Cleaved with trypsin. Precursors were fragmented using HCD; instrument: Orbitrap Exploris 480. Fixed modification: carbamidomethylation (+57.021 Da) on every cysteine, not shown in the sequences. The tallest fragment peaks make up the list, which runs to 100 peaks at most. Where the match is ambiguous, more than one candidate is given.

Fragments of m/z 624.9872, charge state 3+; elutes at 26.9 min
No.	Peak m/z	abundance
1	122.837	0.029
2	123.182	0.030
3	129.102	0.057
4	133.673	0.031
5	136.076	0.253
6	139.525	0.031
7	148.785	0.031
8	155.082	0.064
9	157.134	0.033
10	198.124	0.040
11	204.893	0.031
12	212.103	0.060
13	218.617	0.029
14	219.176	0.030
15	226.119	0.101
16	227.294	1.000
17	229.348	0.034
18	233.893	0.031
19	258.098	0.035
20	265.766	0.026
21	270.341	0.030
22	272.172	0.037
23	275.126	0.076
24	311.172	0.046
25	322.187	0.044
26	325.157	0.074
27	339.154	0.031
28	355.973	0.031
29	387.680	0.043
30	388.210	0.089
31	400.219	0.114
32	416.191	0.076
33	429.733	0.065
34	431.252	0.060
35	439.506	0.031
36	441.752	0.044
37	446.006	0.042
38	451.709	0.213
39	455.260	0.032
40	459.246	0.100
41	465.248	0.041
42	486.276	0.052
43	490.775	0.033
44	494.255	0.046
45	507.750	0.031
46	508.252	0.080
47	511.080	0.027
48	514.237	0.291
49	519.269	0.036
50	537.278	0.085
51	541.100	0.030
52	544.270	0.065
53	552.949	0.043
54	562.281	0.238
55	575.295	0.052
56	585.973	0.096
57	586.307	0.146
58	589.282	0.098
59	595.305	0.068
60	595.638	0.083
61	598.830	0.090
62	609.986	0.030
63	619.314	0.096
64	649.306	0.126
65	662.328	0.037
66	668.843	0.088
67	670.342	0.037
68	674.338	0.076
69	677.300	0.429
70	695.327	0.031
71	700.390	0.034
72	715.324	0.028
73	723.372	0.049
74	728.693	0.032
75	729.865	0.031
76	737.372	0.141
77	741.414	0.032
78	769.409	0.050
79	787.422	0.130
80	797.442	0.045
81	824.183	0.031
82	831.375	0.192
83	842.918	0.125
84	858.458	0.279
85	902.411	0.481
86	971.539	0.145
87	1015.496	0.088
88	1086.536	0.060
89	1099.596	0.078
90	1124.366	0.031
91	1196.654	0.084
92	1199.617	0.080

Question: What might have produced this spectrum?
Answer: RDQNYPGAIAIHHPNVA
Reliability: confident

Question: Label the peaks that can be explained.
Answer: {"902.411": "b(8)", "677.300": "b(5)", "514.237": "b(4)", "858.458": "y(8)", "136.076": "imm Y", "451.709": "b(8)++", "831.375": "b(7)", "971.539": "y(9)", "737.372": "b(13)++", "787.422": "y(7)", "649.306": "a(5)", "842.918": "b(15)++", "400.219": "y(4)", "226.119": "int PGA", "459.246": "int AIHH", "619.314": "parent-NH3+++", "598.830": "y(12)++", "388.210": "int IHH", "668.843": "b(12)++", "1015.496": "b(9)", "537.278": "y(5)", "1196.654": "y(12)", "1199.617": "b(11)", "508.252": "b(9)++", "1099.596": "y(11)", "416.191": "b(7)++", "275.126": "int HH", "674.338": "y(6)", "429.733": "y(8)++", "155.082": "int PG", "212.103": "int PN", "1086.536": "b(10)", "486.276": "y(9)++", "311.172": "int PNV", "322.187": "int AIH", "387.680": "b(6)++", "339.154": "b(5)++"}

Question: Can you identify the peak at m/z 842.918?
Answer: Identity of m/z 842.918: b(15)++ - the first 15 residues (RDQNYPGAIAIHHPN), charge 2+.